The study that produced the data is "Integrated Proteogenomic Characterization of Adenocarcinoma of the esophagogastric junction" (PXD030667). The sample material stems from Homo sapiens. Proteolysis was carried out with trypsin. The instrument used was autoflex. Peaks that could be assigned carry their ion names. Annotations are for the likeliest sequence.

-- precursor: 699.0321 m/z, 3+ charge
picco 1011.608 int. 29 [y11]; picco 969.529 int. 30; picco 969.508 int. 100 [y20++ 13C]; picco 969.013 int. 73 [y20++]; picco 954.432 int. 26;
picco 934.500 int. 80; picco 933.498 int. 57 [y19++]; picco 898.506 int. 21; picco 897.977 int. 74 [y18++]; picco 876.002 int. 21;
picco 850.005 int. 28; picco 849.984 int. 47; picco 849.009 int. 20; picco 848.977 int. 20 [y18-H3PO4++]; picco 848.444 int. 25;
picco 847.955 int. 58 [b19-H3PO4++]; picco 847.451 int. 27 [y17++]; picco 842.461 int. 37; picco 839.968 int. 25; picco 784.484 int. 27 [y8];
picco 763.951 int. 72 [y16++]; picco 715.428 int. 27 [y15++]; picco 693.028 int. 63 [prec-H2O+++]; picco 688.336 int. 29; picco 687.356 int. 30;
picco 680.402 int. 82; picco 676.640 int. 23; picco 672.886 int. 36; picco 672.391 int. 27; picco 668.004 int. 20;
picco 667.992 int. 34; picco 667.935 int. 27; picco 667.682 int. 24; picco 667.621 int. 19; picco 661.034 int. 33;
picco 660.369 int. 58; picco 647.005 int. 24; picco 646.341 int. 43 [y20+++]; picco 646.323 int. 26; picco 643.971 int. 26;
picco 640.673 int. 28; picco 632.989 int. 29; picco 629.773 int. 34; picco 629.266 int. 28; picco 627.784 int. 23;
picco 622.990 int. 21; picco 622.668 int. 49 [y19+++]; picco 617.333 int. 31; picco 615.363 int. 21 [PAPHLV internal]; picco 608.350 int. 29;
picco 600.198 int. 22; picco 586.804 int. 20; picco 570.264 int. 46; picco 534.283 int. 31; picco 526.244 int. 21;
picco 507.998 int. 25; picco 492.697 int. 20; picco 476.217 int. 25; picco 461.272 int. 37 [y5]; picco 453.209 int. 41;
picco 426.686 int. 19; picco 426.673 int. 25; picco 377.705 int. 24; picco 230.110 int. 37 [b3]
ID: SAAATS[Phospho]PAPHLVAGPLLGTVGK
Estimated confidence: 90%
Mods: phosphorylation on S6
Precursor mass error: -6.2 ppm
Matched intensity: 36%
Bonds covered: 9 of 21
From protein: Protein capicua homolog (CIC, Q96RK0)
Position in protein: 1643-1664
Precursor neutral mass: 2094.074 Da